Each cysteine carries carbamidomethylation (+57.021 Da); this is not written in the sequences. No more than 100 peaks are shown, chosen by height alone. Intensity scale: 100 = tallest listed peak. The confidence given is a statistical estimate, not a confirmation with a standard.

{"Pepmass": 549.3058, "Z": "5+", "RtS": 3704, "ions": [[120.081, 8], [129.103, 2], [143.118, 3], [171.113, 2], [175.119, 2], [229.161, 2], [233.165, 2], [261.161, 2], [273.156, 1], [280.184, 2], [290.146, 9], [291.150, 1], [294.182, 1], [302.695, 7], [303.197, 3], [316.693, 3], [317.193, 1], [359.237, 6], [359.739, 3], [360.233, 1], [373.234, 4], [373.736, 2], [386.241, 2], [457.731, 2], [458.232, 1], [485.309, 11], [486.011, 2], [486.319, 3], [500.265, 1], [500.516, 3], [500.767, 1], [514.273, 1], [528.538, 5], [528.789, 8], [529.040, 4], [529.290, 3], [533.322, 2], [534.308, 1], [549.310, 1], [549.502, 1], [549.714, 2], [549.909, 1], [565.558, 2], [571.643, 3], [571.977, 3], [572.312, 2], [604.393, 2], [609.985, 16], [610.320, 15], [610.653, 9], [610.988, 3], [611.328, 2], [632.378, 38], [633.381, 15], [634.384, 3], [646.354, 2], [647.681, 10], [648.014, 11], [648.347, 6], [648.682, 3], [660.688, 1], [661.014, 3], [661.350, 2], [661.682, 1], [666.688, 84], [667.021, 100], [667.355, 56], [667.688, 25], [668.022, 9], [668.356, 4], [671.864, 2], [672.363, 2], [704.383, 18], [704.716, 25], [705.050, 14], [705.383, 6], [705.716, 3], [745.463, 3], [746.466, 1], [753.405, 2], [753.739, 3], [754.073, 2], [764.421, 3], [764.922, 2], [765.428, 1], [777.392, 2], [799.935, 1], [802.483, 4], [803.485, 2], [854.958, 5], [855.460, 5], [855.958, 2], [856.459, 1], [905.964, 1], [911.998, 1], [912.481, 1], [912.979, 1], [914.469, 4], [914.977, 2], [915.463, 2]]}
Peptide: SGKLVFLGLDNAGKTTLLHMLKDDR 99%
Calculated monoisotopic mass: 2741.4898 Da | Precursor mass error: +1.0 ppm | Protein match: Small COPII coat GTPase SAR1A (SAR1A, Q9NR31) | Organism: Homo sapiens | Observed mass: 2741.493 Da
Peak annotations:
y1: 175.119
y2: 290.146
y5: 646.354
y6: 777.392
y7(2+): 457.731
y8(2+): 514.273
y11(2+): 671.864
y13(2+): 764.421
y14(2+): 799.935
y15(3+): 571.643
y16(3+): 609.985
y17(3+): 647.681
y18(3+): 666.688
y19(3+): 704.383
y20(3+): 753.405
b3: 273.156
b4: 386.241
b5: 485.309
b6: 632.378
b6(2+): 316.693
b7: 745.463
b7(2+): 373.234
b8: 802.483
y16-NH3(2+): 905.964
precursor(5+): 549.310
int. LG-CO: 143.118
int. LG: 171.113
int. FL-CO: 233.165
int. FL: 261.161
immonium F: 120.081
y2+i: 291.150
b6(2+)+i: 317.193
b7(2+)+i: 373.736
y7(2+)+i: 458.232
y15(3+)+i: 571.977
y15(3+)+2i: 572.312
y16(3+)+i: 610.320
y16(3+)+2i: 610.653
y16(3+)+3i: 610.988
b6+i: 633.381
b6+2i: 634.384
y17(3+)+i: 648.014
y17(3+)+2i: 648.347
y17(3+)+3i: 648.682
y18(3+)+i: 667.021
y18(3+)+2i: 667.355
y18(3+)+3i: 667.688
y11(2+)+i: 672.363
y19(3+)+i: 704.716
y19(3+)+2i: 705.050
y19(3+)+3i: 705.383
b7+i: 746.466
y20(3+)+i: 753.739
y20(3+)+2i: 754.073
y13(2+)+i: 764.922
y13(2+)+2i: 765.428
b8+i: 803.485

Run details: Species sampled: Homo sapiens. Digestion enzyme: trypsin. Fragmentation type: HCD.